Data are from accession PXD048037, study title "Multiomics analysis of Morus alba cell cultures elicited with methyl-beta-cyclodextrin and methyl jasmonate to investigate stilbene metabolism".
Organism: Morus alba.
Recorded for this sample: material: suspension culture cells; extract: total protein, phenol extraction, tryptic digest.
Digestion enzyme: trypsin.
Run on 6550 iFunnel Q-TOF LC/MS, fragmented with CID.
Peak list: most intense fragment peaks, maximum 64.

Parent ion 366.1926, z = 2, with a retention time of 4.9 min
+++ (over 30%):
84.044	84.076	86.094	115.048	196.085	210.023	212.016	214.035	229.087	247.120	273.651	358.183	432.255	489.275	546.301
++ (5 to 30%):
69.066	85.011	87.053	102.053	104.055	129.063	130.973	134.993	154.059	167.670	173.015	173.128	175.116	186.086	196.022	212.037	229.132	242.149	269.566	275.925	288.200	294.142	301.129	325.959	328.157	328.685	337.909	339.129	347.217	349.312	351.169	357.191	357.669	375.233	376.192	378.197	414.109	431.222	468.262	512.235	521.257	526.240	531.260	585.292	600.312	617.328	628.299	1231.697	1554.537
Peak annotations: 175.116 -> y1 +R, 288.200 -> y2 +L, 375.233 -> y3 +S, 432.255 -> y4 +G, 546.301 -> y5 +N, 273.651 -> y5++, 617.328 -> y6 +A, 115.048 -> b2 +GG, 186.086 -> b3 +A, 600.312 -> y6-NH3, 87.053 -> a2, 357.191 -> precursor-H2O++, 86.094 -> imm(L/I)
Peptide: GGANGSLR (almost certain, 99%)
Mods: none; Precursor mass error: -2.1 ppm; Backbone bonds with an ion: 6 of 7; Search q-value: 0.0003; Protein: L-ascorbate peroxidase (L484_013363, W9QYX9); Observed mass: 730.371 Da